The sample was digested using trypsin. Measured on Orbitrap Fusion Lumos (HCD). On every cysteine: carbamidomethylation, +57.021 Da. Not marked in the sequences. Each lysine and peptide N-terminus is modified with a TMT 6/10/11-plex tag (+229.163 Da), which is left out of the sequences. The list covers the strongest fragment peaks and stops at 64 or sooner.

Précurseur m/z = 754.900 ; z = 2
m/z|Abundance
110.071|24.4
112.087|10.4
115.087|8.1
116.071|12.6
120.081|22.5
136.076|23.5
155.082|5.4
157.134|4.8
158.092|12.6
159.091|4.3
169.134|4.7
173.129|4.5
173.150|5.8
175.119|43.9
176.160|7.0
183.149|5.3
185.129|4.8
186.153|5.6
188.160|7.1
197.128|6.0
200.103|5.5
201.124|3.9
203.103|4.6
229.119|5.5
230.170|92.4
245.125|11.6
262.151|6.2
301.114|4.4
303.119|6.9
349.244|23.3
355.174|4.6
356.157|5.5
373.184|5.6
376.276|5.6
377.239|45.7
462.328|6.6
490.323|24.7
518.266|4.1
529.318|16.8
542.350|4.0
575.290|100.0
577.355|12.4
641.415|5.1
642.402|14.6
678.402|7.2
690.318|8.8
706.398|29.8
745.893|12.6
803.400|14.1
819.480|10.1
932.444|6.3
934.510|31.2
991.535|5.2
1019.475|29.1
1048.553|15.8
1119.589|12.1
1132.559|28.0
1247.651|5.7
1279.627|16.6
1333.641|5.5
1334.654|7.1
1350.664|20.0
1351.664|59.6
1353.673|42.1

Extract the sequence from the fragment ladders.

The neutral mass of the precursor (m/z 754.900, 2+) is 1507.785 Da.

y ladder (C-terminus first), start = water + proton (19.018):
y1 175.119: +156.101 = R
y2 262.151: +87.032 = S
y? 518.266: +256.115 = a gap consistent with Q + Q
y? 575.290: +57.024 = G
y? 690.318: +115.028 = D
y? 803.400: +113.082 = L/I
y? 932.444: +129.044 = E
y? 1019.475: +87.031 = S
y? 1132.559: +113.084 = L/I
Between the last y ion and the whole peptide (MH+): 376.23 = F with the terminal +229.16

The b ions, taken from the N-terminus, build up from a proton (1.007):
b1 377.239: +376.232 = F with the terminal +229.16
b2 490.323: +113.084 = L/I
b3 577.355: +87.032 = S
b4 706.398: +129.043 = E
b5 819.480: +113.082 = L/I
b6 934.510: +115.030 = D
b7 991.535: +57.025 = G
b8 1048.553: +57.018 = G
b9 1119.589: +71.036 = A
b10 1247.651: +128.062 = Q
Beyond the last b ion, up to the whole peptide (MH+, less water): 243.13 = perhaps R + S (order unknown)

The match is FLSELDGGAQSR (calculated mass 1507.783 Da). Caveat: nothing in these steps tells L from I.

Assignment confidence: very strong
Assignments:
immonium R-NH3	112.087
immonium F	120.081
y1-NH3+	158.092
internal LS-CO	173.129
y1+	175.119
internal AQ	200.103
internal LS	201.124
internal LD	229.119
cleaved tag	230.170
y2-NH3+	245.125
y2+	262.151
internal DGGA	301.114
a1+	349.244
y3-NH3+	373.184
b1+	377.239
a2+	462.328
b2+	490.323
y5+	518.266
y6+	575.290
b3+	577.355
a4+	678.402
y7+	690.318
b4+	706.398
prec-H2O++	745.893
y8+	803.400
b5+	819.480
y9+	932.444
b6+	934.510
b7+	991.535
y10+	1019.475
b8+	1048.553
b9+	1119.589
y11+	1132.559
b10+	1247.651